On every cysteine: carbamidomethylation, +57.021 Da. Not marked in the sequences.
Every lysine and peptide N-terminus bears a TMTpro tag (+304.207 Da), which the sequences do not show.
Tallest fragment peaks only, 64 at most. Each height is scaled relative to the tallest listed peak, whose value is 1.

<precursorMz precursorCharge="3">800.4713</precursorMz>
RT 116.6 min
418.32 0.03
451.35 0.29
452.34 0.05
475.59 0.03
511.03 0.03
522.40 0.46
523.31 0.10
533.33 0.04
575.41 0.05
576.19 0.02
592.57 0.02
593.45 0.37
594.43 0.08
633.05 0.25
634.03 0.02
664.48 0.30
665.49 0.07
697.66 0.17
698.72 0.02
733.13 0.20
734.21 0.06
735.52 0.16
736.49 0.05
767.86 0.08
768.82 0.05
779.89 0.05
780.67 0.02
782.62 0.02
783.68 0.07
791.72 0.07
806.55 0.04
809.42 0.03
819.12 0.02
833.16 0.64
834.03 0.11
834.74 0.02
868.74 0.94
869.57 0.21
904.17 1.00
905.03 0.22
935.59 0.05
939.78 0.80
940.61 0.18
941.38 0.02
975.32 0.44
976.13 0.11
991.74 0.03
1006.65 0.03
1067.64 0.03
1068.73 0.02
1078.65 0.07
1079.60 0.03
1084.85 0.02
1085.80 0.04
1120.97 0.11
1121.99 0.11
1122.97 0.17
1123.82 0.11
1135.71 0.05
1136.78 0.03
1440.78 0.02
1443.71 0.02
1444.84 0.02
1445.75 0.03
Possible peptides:
* IKVAEDEAEAAAAAK (confidence 0.99)
Modified residues: only the fixed ones | Elemental formula: C87[13C]21H182N20[15N]6O33 | Calculated monoisotopic mass: 2398.3889 Da | Precursor error: +1.3 ppm | Bonds covered: 11 of 14 | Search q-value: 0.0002 | Stretches of unproven order: K2-A4, E5-D6
Peak annotations:
418.32  b1+
451.35  y1+
452.34  y1+ M+1
511.03  b4++
522.40  y2+
523.31  y2+ M+1
593.45  y3+
594.43  y3+ M+1
633.05  b6++
664.48  y4+
665.49  y4+ M+1
697.66  b7++
733.13  b8++
735.52  y5+
736.49  y5+ M+1
806.55  y6+
833.16  b10++
868.74  b11++
904.17  b12++
935.59  y7+
939.78  b13++
975.32  b14++
991.74  y14++
1006.65  y8+
1135.71  y9+
1136.78  y9+ M+1

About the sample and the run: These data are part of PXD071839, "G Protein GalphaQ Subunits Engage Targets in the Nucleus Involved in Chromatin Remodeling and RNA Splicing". Species of origin: Homo sapiens. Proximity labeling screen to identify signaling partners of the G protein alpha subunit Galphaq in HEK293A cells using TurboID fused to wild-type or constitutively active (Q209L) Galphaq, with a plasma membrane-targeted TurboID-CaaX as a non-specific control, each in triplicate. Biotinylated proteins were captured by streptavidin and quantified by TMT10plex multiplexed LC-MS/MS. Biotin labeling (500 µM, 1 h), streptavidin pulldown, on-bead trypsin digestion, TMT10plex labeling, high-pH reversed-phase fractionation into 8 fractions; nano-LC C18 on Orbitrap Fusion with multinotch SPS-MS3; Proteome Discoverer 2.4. Sample details: strain: HEK293A; material: cells; extract: streptavidin pulldown of biotinylated proteins; multiplexed conditions: Galphaq(Q209L)-TurboID, Galphaq(wild type)-TurboID, TurboID-CaaX control. Digestion enzyme: trypsin. Fragmentation by CID; spectra measured on Orbitrap Fusion. Fragments were measured at unit resolution, so match them within 0.5 m/z.